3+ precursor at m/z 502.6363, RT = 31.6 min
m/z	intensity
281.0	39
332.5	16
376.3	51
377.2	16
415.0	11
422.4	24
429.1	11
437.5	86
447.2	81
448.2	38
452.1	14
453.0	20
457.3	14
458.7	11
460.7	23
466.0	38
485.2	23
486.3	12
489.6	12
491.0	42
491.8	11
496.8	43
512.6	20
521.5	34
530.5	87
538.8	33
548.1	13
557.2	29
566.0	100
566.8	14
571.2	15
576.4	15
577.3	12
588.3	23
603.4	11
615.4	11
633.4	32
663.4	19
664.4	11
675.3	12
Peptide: K(tmt)SSTPLSEAK(tmt)
Estimated probability: 0.50
Alternative assignments: (tmt)-KSSTPLSEAK(tmt) (confidence 0.30); something unlisted (confidence 0.20)
Observed mass: 1504.887 Da
What each peak is, assuming the first: 376.3 y1, 447.2 y2, 576.4 y3, 663.4 y4, 437.5 y6²⁺, 633.4 b4, 422.4 b6²⁺, 466.0 b7²⁺, 530.5 b8²⁺, 566.0 b9²⁺, 615.4 b4-H2O, 496.8 p-H2O³⁺, 377.2 y1+i

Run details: The sample is from Homo sapiens. Live SH-SY5Y cells treated with probe (5 µM) ± competitor (25 µM) 30 min; lysis, CuAAC click to biotin-azide, MeOH/CHCl3 precipitation, reduction/alkylation, streptavidin enrichment, on-bead trypsin digestion, TMT labelling, fractionation; Orbitrap Fusion Lumos. Sample conditions: strain: SH-SY5Y; material: cell lysate; extract: streptavidin enrichment of probe-labelled proteins. Proteins were cut into peptides with trypsin. Instrument used: Orbitrap Fusion Lumos. Fragmentation used: CID. Fragment tolerance: 0.5 m/z.